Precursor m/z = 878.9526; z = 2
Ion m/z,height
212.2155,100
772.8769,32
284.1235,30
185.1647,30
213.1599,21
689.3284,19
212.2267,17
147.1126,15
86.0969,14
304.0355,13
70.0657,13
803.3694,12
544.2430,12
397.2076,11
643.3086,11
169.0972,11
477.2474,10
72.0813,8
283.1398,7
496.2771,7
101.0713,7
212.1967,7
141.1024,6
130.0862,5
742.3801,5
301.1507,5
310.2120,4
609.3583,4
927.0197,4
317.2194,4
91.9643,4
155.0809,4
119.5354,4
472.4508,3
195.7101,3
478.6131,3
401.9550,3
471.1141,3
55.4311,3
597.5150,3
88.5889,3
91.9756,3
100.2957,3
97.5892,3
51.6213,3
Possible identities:
1. VLPADLM(+15.99)VVNPDC(+57.02)GLK	near certain
Cleavages seen: 9 of 15 | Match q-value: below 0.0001 | Source protein: 5-methyltetrahydropteroyltriglutamate--homocysteine S-methyltransferase (CNAG_01890, J9VXF1) | Position in protein: 722-737 | Organism: Cryptococcus neoformans | Residues the ladder does not order: V1-L2, A4-D5, M7-V9, P11-D12, G14-L15
Peak labels:
772.8769 y14++
284.1235 internal-PAD
185.1647 a2
213.1599 b2
689.3284 y6
147.1126 y1
86.0969 imm L/I
70.0657 imm P
803.3694 y7
544.2430 internal-PADLM(+15.99)
397.2076 internal-LPAD
643.3086 internal-PADLM(+15.99)V
477.2474 y4
72.0813 imm V
496.2771 b5
130.0862 y1-NH3
310.2120 b3
609.3583 b6
317.2194 y3

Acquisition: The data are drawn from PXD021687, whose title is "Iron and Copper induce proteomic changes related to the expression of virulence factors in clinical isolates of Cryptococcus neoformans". The specimen is from Cryptococcus neoformans VNI. The study asks how combined iron and copper exposure changes the cytoplasmic proteome of two clinical isolates of Cryptococcus neoformans var. grubii VNI with high and low pathogenicity. Each isolate was grown in minimal medium with or without 50 µM iron plus 500 µM copper, in four biological replicates, and the conditions were compared by label-free quantitative proteomics. Experimental condition: strain: clinical isolate 2807 (VNI); material: cytoplasmic protein extract of yeast cells; medium: minimal medium. Cleavage enzyme: trypsin. Measurements were performed with Q Exactive HF as the instrument.